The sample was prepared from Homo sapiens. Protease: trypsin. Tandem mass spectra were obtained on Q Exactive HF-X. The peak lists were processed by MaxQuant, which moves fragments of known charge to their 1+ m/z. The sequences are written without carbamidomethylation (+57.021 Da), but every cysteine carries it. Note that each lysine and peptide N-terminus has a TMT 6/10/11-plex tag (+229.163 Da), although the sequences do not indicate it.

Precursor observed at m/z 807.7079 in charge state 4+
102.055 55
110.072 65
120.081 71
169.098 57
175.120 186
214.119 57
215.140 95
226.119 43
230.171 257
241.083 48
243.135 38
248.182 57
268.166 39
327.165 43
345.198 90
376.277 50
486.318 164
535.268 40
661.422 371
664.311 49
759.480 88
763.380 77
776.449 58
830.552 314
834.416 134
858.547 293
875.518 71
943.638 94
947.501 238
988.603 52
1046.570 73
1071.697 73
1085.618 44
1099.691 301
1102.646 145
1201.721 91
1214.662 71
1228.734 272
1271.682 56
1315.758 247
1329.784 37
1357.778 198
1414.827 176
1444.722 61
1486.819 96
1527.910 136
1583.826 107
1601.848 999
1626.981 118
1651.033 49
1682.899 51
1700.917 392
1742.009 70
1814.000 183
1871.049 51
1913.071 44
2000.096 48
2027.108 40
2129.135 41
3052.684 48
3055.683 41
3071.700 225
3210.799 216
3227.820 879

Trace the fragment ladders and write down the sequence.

The precursor has m/z 807.7079 and charge 4+, which gives a neutral mass of 3226.802 Da.

y ladder from the C-terminus, baseline water + proton = 19.018:
y1 175.120: +156.102 = R
y3 661.422: +486.302 = a gap that could be E + K(+229.16)
y4 776.449: +115.027 = D
y5 875.518: +99.069 = V
y6 988.603: +113.085 = L/I
y7 1102.646: +114.043 = N
y8 1201.721: +99.075 = V
y9 1315.758: +114.037 = N
y10 1414.827: +99.069 = V
y11 1527.910: +113.083 = L/I
y12 1626.981: +99.071 = V
y13 1742.009: +115.028 = D
y14 1871.049: +129.040 = E
y15 2000.096: +129.047 = E
y16 2129.135: +129.039 = E
MH+ - last y ion: 1098.67 = a stretch that the mass alone does not identify

b series, read from the N-terminus, starting from a proton (1.007):
b1 345.198: +344.191 = D with the terminal +229.16
b3 759.480: +414.282 = a gap that could be G + K(+229.16)
b4 858.547: +99.067 = V
b6 1099.691: +241.144 = a gap that could be L/I + Q
b7 1228.734: +129.043 = E
b8 1357.778: +129.044 = E
b9 1486.819: +129.041 = E
b10 1601.848: +115.029 = D
b11 1700.917: +99.069 = V
b12 1814.000: +113.083 = L/I
b13 1913.071: +99.071 = V
b14 2027.108: +114.037 = N

That gives D<gap 414.282>V<gap 241.144>EEEDVLVNVNLVD<gap 486.302>R; these steps do not settle the rest. L = Leu or Ile.

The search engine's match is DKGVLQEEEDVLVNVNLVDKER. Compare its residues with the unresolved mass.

414.282: K[TMT6plex]G, 414.279 by calculation
241.144: LQ, 241.143 by calculation
486.302: K[TMT6plex]E, 486.300 by calculation
Total: 3226.802 Da calculated, 3226.802 Da from the precursor.

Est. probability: 99%
Fragment ions: immonium E (102.055); y1 (175.120); internal-VN (214.119); cleaved tag (230.171); b1 (345.198); b5^2 (486.318); y3 (661.422); b3 (759.480); y4 (776.449); a4 (830.552); b4 (858.547); y5 (875.518); y6 (988.603); a6 (1071.697); y7-NH3 (1085.618); b6 (1099.691); y7 (1102.646); y8 (1201.721); b7 (1228.734); y9 (1315.758); a8 (1329.784); b8 (1357.778); y10 (1414.827); b9 (1486.819); y11 (1527.910); b10-H2O (1583.826); b10 (1601.848); y12 (1626.981); b11-H2O (1682.899); b11 (1700.917); y13 (1742.009); b12 (1814.000); y14 (1871.049); b13 (1913.071); y15 (2000.096); b14 (2027.108); y16 (2129.135); precursor (3227.820)